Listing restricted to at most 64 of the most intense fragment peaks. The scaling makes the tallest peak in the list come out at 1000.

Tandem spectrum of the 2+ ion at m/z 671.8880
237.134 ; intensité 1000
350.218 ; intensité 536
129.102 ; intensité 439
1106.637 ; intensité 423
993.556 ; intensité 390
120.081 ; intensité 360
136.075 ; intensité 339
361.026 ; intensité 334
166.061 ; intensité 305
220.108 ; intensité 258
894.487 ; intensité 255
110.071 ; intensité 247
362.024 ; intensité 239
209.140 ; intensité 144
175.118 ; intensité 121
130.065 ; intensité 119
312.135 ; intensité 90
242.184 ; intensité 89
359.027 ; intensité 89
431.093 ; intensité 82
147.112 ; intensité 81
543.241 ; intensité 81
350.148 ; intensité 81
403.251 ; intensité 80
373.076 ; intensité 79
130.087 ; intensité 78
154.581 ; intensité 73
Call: VHLVTLDIFTGK [0.90]
Precursor mass error: -3.1 ppm
Bonds covered: 4 of 11
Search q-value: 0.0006
From protein: Eukaryotic translation initiation factor 5A-2 (ANB1, P19211)
Location: 57-68
Residues whose order the peaks leave open: V1-H2, T5-G11
Interpreted peaks: immonium H (110.071), immonium F (120.081), y1-H2O (129.102), y1-NH3 (130.087), y1 (147.112), a2 (209.140), b2 (237.134), b3 (350.218), y8 (894.487), y9 (993.556), y10 (1106.637)

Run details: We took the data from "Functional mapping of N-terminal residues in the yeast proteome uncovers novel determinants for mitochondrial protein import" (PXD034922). The sample was prepared from Saccharomyces cerevisiae. Sample conditions: strain: BY4741; material: cells; genotype: ARD1-protein A tagged; treatment: bait Ard1p (NatA); extract: IgG affinity purification of translating ribosomes (sel-TRAP). Enzyme: trypsin. Instrument used: Q Exactive. Fragmentation used: HCD.